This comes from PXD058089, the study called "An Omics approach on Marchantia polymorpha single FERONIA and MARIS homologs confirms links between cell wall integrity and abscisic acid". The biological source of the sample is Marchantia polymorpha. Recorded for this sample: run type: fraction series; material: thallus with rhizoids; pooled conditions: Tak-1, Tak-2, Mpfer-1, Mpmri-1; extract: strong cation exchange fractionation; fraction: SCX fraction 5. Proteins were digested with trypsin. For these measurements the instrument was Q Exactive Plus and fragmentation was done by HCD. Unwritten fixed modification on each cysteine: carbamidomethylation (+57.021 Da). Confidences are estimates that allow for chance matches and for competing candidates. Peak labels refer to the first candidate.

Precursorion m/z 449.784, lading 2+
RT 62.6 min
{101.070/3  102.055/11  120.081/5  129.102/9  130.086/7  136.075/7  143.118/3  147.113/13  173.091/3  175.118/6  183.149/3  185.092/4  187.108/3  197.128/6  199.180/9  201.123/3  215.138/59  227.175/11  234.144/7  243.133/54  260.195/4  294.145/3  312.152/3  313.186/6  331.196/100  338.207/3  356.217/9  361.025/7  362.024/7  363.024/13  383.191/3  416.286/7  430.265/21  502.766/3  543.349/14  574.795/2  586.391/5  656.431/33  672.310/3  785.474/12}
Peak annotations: imm(E) 102.055, y1-H2O 129.102, y1-NH3 130.086, y1 147.113, int. PS 185.092, int. VP 197.128, int. II-CO 199.180, a2 215.138, int. II 227.175, y2 234.144, b2 243.133, y3-H2O 313.186, y3 331.196, b3-H2O 338.207, b3 356.217, y4 430.265, y5 543.349, y6 656.431, y7 785.474
Top hit: LEIIVPSK
Certainty: very high, 99%
Modified residues: none
Chemical formula: C42H75N9O12
Backbone bonds with an ion: 7 of 7
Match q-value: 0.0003
From protein: Glycosyltransferases (AXG93_3128s1030, A0A176WH41)
Residues: 445-452
Organism: Marchantia polymorpha